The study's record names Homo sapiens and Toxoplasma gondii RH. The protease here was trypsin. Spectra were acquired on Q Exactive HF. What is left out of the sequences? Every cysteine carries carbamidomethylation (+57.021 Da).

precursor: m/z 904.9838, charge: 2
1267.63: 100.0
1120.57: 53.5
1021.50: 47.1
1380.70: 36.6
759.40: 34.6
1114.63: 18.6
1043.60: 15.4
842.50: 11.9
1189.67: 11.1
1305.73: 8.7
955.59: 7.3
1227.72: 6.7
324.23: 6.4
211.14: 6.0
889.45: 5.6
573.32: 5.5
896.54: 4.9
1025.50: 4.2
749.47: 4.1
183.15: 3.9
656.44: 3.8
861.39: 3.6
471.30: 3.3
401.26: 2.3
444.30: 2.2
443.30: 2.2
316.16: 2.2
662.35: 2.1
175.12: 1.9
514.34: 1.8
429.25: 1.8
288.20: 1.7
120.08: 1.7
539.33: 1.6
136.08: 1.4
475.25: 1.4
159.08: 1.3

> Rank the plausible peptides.
FAPLLFVDFPGTESLR (confidence 0.99)

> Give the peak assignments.
120.08: imm(F); 175.12: y1; 183.15: internal PL-CO; 211.14: internal PL; 288.20: y2; 316.16: b3; 324.23: internal PLL; 401.26: a4; 429.25: b4; 471.30: internal PLLF; 475.25: internal LFVD; 662.35: y6; 759.40: y7; 1021.50: y9; 1120.57: y10; 1267.63: y11